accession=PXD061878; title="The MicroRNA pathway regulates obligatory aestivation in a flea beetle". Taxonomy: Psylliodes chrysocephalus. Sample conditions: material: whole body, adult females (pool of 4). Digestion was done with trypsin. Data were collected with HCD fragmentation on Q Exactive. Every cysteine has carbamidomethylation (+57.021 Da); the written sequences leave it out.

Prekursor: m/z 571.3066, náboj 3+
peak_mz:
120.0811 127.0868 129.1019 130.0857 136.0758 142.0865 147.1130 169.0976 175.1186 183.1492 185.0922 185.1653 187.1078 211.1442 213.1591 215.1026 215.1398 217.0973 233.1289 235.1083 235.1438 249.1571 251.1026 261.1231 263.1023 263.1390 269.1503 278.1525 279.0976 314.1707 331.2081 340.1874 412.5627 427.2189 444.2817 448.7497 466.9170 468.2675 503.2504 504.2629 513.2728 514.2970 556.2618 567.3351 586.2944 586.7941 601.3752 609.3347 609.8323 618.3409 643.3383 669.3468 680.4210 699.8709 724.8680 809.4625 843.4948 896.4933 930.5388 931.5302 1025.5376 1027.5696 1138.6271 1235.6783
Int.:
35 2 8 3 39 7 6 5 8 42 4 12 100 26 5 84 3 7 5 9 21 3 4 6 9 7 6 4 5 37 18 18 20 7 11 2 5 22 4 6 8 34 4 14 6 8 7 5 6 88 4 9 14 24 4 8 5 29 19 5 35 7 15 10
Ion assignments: [(175.1186, "y1 +R"), (331.2081, "y3 +GV"), (468.2675, "y4 +H"), (567.3351, "y5 +V"), (680.4210, "y6 +L"), (809.4625, "y7 +E"), (896.4933, "y8 +S"), (448.7497, "y8 2+"), (1025.5376, "y9 +E"), (513.2728, "y9 2+"), (1138.6271, "y10 +L"), (1235.6783, "y11 +P"), (618.3409, "y11 2+"), (699.8709, "y12 2+ +Y"), (466.9170, "y12 3+"), (215.1026, "b2 +DV"), (314.1707, "b3 +V"), (504.2629, "y9-H2O 2+"), (609.3347, "y11-H2O 2+"), (609.8323, "y11-NH3 2+"), (187.1078, "a2"), (183.1492, "int. PL-CO"), (185.1653, "int. LV-CO"), (211.1442, "int. PL"), (213.1591, "int. LV"), (233.1289, "int. YP-CO"), (235.1438, "int. VY-CO"), (261.1231, "int. YP"), (263.1390, "int. VY"), (340.1874, "int. PLE"), (427.2189, "int. PLES"), (503.2504, "int. YPLE"), (556.2618, "int. PLESE"), (669.3468, "int. PLESEL"), (136.0758, "Y immonium")]
ID: DVVYPLESELVHGVR [almost certain, 99%]
Elemental formula: C77H122N20O24
Theoretical neutral mass: 1710.8941 Da
Precursor error: +2.3 ppm
Bonds covered: 12 of 14
Protein's organism: Psylliodes chrysocephalus
Neutral mass: 1710.898 Da